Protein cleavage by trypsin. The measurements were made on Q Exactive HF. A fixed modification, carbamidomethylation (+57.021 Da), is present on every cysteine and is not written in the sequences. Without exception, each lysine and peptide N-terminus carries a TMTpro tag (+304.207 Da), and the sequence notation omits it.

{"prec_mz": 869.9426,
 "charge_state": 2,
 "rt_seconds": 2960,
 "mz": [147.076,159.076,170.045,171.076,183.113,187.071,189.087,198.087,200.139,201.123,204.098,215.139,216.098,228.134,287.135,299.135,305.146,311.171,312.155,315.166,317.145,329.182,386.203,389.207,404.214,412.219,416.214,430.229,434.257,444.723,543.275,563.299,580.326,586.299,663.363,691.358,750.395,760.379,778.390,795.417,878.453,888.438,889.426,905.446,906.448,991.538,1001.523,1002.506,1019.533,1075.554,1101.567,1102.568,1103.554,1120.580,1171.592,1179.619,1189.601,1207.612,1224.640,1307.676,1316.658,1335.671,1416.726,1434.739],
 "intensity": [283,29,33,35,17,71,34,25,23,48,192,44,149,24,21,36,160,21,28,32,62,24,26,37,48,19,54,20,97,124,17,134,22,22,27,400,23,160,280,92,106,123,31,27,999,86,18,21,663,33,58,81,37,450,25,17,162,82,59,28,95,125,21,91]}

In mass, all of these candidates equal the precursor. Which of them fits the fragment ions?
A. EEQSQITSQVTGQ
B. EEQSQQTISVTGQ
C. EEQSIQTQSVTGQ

The answer is EEQSQITSQVTGQ, option A. Looking at matched b and y ions, we get 14 for A, 11 for B and 12 for C.

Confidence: high
Annotated peaks: 147.076 y1, 159.076 int TG, 171.076 int TS-H2O, 183.113 int VT-H2O, 187.071 y2-NH3, 189.087 int TS, 198.087 int QS-H2O, 200.139 int QV-CO, 201.123 int VT, 204.098 y2, 215.139 int IT, 216.098 int QS, 228.134 int QV, 287.135 y3-H2O, 299.135 int TSQ-H2O, 305.146 y3, 311.171 int SQI-H2O, 315.166 int SQV, 317.145 int TSQ, 329.182 int SQI, 386.203 y4-H2O, 404.214 y4, 416.214 int TSQV, 430.229 int SQIT, 434.257 b1, 563.299 b2, 663.363 a3, 691.358 b3, 750.395 a4, 760.379 b4-H2O, 778.390 b4, 878.453 a5, 888.438 b5-H2O, 889.426 b5-NH3, 906.448 b5, 991.538 a6, 1001.523 b6-H2O, 1002.506 b6-NH3, 1019.533 b6, 1102.568 b7-H2O, 1103.554 b7-NH3, 1120.580 b7, 1179.619 a8, 1189.601 b8-H2O, 1207.612 b8, 1307.676 a9, 1335.671 b9, 1416.726 b10-H2O, 1434.739 b10